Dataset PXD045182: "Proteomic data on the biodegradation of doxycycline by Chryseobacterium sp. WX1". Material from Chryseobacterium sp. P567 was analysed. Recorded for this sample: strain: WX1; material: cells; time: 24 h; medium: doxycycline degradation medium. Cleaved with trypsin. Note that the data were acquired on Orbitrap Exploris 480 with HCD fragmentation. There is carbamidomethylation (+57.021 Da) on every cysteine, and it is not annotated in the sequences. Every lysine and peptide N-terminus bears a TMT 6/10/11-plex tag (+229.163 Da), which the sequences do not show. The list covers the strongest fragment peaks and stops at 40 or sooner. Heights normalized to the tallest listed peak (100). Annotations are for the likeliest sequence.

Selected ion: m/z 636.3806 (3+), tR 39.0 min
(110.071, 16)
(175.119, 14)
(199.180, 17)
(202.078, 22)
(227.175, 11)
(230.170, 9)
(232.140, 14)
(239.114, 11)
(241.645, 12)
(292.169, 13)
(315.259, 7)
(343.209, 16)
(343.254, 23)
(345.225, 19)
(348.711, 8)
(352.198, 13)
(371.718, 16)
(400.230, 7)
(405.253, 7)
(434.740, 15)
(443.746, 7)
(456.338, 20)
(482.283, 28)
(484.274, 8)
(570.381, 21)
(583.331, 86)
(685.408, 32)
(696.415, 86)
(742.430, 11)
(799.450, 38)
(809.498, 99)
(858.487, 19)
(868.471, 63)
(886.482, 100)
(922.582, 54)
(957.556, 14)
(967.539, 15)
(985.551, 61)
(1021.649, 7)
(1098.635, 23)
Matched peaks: y1 +R (175.119); y2 +G (232.140); y3 +L (345.225); y4 +H (482.283); y4++ (241.645); y5 +T (583.331); y5++ (292.169); y6 +I (696.415); y6++ (348.711); y7 +L (809.498); y7++ (405.253); y8 +I (922.582); y9 +V (1021.649); b1 +I (343.254); b2 +L (456.338); b3 +N (570.381); b4 +D (685.408); b5 +G (742.430); b6 +G (799.450); b7 +S (886.482); b8 +V (985.551); b9 +I (1098.635); b7-H2O (868.471); b8-H2O (967.539); a1 (315.259); a7 (858.487); a8 (957.556); internal IL-CO (199.180); internal IL (227.175); internal TH (239.114); internal ITH (352.198); immonium H (110.071); intact tag (230.170)
Proposed peptides:
  ILNDGGSVILITHLGR [99%]
PTMs: only the fixed ones | Calculated monoisotopic mass: 1906.1203 Da | Mass error: -0.2 ppm | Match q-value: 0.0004 | Protein: Phosphoglycerate kinase (pgk, A0A411DS32) | Precursor neutral mass: 1906.120 Da | Stretches of unproven order: none